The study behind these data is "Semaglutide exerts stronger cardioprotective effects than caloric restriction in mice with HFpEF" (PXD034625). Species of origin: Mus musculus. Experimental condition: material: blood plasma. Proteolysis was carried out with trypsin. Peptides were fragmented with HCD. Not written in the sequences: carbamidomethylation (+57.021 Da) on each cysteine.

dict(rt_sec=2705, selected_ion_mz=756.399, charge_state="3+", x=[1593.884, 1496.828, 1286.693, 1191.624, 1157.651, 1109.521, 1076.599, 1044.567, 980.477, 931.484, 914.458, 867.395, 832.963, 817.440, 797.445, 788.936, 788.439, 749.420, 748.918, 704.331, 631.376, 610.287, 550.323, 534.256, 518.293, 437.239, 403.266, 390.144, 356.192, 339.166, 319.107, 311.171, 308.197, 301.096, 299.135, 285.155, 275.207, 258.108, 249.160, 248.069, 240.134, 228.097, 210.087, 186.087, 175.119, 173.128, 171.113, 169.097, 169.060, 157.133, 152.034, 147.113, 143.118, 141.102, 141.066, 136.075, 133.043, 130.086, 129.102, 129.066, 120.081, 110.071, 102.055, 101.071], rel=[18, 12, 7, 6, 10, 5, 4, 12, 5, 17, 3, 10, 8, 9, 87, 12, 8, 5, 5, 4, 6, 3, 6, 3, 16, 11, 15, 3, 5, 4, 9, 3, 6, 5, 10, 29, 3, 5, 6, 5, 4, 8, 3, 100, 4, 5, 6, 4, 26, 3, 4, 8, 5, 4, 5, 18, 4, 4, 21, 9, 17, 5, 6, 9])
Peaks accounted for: y1+ +K at 147.113; y2+ +K at 275.207; y4+ +GA at 403.266; y5+ +N(+0.98) at 518.293; y6+ +I at 631.376; y8+ +GE at 817.440; y9+ +N at 931.484; y10+ +L at 1044.567; y11+ +I at 1157.651; y12+ +E at 1286.693; y14+ +PL at 1496.828; y14++ at 748.918; y15+ +P at 1593.884; y15++ at 797.445; y16++ +A at 832.963; b2+ +GQ at 186.087; b3+ +V at 285.155; b4+ +A at 356.192; y1-H2O+ at 129.102; y1-NH3+ at 130.086; y9-NH3+ at 914.458; y15-H2O++ at 788.439; y15-NH3++ at 788.936; b2-NH3+ at 169.060; b4-NH3+ at 339.166; GA internal at 129.066; AP-CO internal at 141.102; VA-CO internal at 143.118; AP internal at 169.097; VA internal at 171.113; SC internal at 248.069; ASC-H2O internal at 301.096; PPL internal at 308.197; ASC internal at 319.107; ASCA internal at 390.144; PPLE internal at 437.239; PPLEI internal at 550.323; Q immonium at 101.071; E immonium at 102.055; C(cam) immonium at 133.043; y14++ isotope at 749.420
First choice: GQVASCAPPLEILNGEIN(+0.98)GAKK
Conf.: 0.90
Monoisotopic mass: 2266.1627 Da
Explained intensity: 79%
Bond coverage: 16 of 21
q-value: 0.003
Protein match: Complement factor H (Cfh, P06909)
Taxon: Mus musculus
Measured neutral mass: 2266.175 Da
Order taken from the database: G1-Q2, S5-C6, P9-L10, G15-E16, G19-A20